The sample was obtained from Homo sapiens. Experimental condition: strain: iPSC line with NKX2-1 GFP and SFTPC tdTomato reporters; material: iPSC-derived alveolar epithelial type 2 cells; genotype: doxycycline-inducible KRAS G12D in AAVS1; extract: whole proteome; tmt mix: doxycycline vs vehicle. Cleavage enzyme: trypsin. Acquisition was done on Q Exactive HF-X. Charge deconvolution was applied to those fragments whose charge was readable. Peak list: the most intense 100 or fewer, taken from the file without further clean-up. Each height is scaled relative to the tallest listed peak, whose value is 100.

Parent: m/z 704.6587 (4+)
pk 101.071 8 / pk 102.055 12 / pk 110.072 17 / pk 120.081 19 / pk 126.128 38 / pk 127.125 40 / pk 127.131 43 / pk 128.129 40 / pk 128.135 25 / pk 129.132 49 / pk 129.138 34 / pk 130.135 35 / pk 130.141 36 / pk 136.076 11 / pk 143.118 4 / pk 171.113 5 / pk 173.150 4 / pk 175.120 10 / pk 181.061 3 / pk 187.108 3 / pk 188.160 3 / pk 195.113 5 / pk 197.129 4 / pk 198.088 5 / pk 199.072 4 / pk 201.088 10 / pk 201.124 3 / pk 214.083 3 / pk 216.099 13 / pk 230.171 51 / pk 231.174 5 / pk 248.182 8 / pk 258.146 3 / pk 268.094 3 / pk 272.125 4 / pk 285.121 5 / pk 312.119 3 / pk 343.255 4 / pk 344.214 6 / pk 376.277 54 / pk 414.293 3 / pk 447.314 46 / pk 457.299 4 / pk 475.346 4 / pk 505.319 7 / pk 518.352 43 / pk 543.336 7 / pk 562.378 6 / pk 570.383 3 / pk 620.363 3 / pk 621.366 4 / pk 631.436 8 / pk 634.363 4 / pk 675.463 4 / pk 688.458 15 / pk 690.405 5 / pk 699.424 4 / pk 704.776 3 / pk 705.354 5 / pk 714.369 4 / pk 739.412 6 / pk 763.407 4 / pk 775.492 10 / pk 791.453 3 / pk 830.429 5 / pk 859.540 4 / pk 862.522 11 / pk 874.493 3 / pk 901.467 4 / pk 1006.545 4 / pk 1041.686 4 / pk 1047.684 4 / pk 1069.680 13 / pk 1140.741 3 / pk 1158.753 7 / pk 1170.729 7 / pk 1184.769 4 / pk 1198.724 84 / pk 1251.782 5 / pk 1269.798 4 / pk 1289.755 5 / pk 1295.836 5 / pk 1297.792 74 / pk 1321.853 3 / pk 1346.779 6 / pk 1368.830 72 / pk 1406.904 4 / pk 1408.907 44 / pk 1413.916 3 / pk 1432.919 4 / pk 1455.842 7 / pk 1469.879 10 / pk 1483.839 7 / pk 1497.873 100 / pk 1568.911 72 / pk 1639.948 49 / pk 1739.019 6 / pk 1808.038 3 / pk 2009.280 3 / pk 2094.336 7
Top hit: [+229.1629]-K[+229.1629]SQGPLEVAEAAVSQSSGLAAK[+229.1629] (confidence 0.99)
Molecular formula: C114[13C]12H214N29[15N]3O39; Error: -0.1 ppm; Intensity explained: 77%; Bond coverage: 16 of 21; Species: Homo sapiens; Observed mass: 2814.606 Da; Order taken from the database: K1-G4, P5-L6, S14-Q15
Labelled peaks: Imm-Q (101.071); Imm-E (102.055); reporter ion (126.128); reporter ion (127.125); reporter ion (127.131); reporter ion (128.129); reporter ion (128.135); reporter ion (129.132); reporter ion (129.138); reporter ion (130.135); reporter ion (130.141); int(VA-CO) (143.118); int(VA) (171.113); int(VS) (187.108); int(SQ-H2O) (198.088); int(AE) (201.088); int(SQ) (216.099); intact tag (230.171); intact tag M+1 (231.174); int(AVS) (258.146); int(AEA) (272.125); y1 (376.277); y2 (447.314); y3 (518.352); y4 (631.436); y5 (688.458); y6 (775.492); b4 (859.540); y7 (862.522); a6 (1041.686); b6 (1069.680); a7 (1170.729); b7 (1198.724); a8 (1269.798); b8 (1297.792); b9 (1368.830); a10 (1469.879); b10 (1497.873); b11 (1568.911); b12 (1639.948); b13 (1739.019); b14-H2O (1808.038)